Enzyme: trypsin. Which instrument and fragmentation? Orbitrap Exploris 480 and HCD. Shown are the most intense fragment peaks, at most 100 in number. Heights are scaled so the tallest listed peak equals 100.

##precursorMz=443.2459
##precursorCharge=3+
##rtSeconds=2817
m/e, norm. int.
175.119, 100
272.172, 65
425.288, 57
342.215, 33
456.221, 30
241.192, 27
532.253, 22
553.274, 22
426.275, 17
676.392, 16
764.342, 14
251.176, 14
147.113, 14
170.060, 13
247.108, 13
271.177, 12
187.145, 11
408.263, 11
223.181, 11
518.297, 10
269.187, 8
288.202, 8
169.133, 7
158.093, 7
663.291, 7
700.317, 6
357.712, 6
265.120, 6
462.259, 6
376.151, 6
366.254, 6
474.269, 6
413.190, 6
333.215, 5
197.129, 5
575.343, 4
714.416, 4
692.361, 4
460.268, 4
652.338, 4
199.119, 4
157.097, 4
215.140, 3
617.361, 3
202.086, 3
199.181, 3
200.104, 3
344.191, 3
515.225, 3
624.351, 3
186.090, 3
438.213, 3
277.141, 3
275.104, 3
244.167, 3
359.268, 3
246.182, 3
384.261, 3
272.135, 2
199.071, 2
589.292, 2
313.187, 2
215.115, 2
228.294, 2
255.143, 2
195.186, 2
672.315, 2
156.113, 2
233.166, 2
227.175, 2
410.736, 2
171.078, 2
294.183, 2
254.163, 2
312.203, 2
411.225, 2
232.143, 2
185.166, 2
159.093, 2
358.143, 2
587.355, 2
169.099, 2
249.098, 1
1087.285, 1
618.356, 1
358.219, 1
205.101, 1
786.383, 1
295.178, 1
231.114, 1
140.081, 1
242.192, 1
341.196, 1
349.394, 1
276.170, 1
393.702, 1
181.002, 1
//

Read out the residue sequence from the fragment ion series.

Taking the precursor at m/z 443.2459 with its charge of 3+, we get a neutral mass of 1326.716 Da.

The y series is read from the C-terminus and starts from water plus a proton (19.018):
y1 147.113: +128.095 = K
y2 246.182: +99.069 = V
y3 333.215: +87.033 = S
y4 462.259: +129.044 = E
y5 575.343: +113.084 = L/I
y6 676.392: +101.049 = T
From the end of the y ladder to the whole peptide (MH+): 651.33 = an unresolved gap

From the N-terminus, the b series, with one proton (1.007) as its origin:
b2 254.163: +253.156 = perhaps P + R (order unknown)
b3 341.196: +87.033 = S
b4 456.221: +115.025 = D
b5 553.274: +97.053 = P
b6 652.338: +99.064 = V

So far the sequence reads [253.156]SDPVTLESVK, with masses in place of the unread parts. L is written for L/I.

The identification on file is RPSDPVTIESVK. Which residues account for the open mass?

RP weighs 253.154, for the gap of 253.156.
Whole peptide: calculated 1326.714 Da, measured 1326.716.

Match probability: 99%
Assignments: 147.113 = y(1); 246.182 = y(2); 254.163 = b(2); 277.141 = b(5)++; 333.215 = y(3); 341.196 = b(3); 438.213 = b(4)-H2O; 456.221 = b(4); 462.259 = y(4); 553.274 = b(5); 575.343 = y(5); 624.351 = a(6); 652.338 = b(6); 676.392 = y(6)